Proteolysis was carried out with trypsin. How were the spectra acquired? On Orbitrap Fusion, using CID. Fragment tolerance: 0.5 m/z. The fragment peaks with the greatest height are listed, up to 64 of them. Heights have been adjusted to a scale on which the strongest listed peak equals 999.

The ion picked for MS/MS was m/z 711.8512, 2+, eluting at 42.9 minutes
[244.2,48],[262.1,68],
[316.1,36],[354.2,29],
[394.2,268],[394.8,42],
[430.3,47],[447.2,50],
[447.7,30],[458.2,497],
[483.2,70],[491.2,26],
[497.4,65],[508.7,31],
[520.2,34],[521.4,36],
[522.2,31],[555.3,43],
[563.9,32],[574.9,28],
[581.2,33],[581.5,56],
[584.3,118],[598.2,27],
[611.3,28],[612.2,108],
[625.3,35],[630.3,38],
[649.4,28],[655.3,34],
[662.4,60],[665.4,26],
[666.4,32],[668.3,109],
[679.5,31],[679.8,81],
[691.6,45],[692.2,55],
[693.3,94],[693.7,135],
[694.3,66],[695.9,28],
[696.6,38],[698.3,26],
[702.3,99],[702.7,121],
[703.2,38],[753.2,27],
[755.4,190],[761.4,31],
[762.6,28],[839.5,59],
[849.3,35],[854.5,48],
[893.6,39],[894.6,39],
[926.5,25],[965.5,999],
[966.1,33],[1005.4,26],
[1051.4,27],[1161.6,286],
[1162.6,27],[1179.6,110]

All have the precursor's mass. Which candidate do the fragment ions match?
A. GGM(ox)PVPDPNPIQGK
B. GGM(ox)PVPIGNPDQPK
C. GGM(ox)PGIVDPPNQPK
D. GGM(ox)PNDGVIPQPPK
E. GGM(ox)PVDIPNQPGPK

Which one? B, GGM(ox)PVPIGNPDQPK.

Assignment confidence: 99%
Ion assignments: 262.1 b3 | 354.2 y3-18 | 430.3 a5 | 458.2 b5 | 555.3 b6 | 584.3 y5 | 668.3 b7 | 698.3 y6 | 702.7 precursor-18^2+ | 755.4 y7 | 839.5 b9 | 965.5 y9 | 1051.4 b11 | 1161.6 y11 | 1179.6 b12